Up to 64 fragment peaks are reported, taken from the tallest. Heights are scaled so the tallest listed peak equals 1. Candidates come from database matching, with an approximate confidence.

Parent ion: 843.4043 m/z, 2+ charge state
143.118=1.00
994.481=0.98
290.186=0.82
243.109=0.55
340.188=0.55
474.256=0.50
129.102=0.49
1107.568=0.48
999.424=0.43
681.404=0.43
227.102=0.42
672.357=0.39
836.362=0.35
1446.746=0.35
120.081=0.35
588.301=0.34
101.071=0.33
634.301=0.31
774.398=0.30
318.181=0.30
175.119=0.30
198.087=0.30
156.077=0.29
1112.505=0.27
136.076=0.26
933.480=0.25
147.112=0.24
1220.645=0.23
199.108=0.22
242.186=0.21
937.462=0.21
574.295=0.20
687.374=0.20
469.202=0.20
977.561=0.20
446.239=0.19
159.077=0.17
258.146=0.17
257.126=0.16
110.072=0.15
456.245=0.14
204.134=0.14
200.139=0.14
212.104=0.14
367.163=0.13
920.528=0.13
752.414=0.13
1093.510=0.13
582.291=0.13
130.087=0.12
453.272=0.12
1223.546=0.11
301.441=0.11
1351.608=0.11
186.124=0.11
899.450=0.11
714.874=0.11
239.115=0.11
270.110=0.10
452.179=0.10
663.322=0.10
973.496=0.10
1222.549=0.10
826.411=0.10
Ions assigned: 147.112 y1+, 634.301 y6+, 836.362 y8+, 999.424 y9+, 1112.505 y10+, 318.181 b2+, 446.239 b3+, 574.295 b4+, 687.374 b5+, 129.102 y1-H2O+, 130.087 y1-NH3+, 1222.549 y11-H2O+, 1223.546 y11-NH3+, 143.118 a1+, 290.186 a2+, 101.071 Imm-Q, 120.081 Imm-F, 136.076 Imm-Y
Candidate peptides:
1. [+57.0215]-LFQQIYSDGSDEVK - 0.70

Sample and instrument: The sample is from Equus caballus. Conditions of this sample: material: embryo (conceptus). Enzyme used for proteolysis: trypsin. Measured on Q Exactive HF (HCD).